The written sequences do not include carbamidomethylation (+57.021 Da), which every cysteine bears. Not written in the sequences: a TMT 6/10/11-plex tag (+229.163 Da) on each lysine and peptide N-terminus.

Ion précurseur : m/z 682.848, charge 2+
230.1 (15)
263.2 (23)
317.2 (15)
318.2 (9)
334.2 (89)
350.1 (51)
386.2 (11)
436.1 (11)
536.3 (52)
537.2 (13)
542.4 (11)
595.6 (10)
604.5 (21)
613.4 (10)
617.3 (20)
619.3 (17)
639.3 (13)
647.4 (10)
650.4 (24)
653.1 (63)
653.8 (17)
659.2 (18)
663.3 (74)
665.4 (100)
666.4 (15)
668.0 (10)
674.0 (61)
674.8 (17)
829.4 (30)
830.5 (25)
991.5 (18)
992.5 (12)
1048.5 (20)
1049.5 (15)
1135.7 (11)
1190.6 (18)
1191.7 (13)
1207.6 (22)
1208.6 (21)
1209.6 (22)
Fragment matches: 536.3 is y4 | 665.4 is y5 +E | 991.5 is y9 | 1048.5 is y10 +G | 317.2 is b1 +S | 542.4 is b4 +GPA | 613.4 is b5 +A | 829.4 is b7 +SE | 1190.6 is b10 +HSH | 674.0 is precursor-H2O²⁺ | 537.2 is y4 M+1 | 666.4 is y5 M+1 | 992.5 is y9 M+1 | 1049.5 is y10 M+1 | 1191.7 is b10 M+1
ID: SGPAASEHSHR (prob. 0.99)
Molecular formula: C53[13C]4H90N19[15N]O19 | Intensity explained: 39% | Backbone bonds with an ion: 7 of 10 | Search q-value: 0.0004 | Taxon: Homo sapiens | Precursor neutral mass: 1363.681 Da | Order taken from the database: P3-A4, H8-H10

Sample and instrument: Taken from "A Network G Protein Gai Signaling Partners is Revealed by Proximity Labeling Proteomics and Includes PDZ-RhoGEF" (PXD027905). The sample originates from Homo sapiens. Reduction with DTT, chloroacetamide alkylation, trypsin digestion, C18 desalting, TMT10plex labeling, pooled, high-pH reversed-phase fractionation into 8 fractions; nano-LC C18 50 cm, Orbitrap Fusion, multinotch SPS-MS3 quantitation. Proteins were cut into peptides with trypsin. Spectra from Orbitrap Fusion, fragmentation method CID. MS2 resolution: low (0.5 m/z tolerance).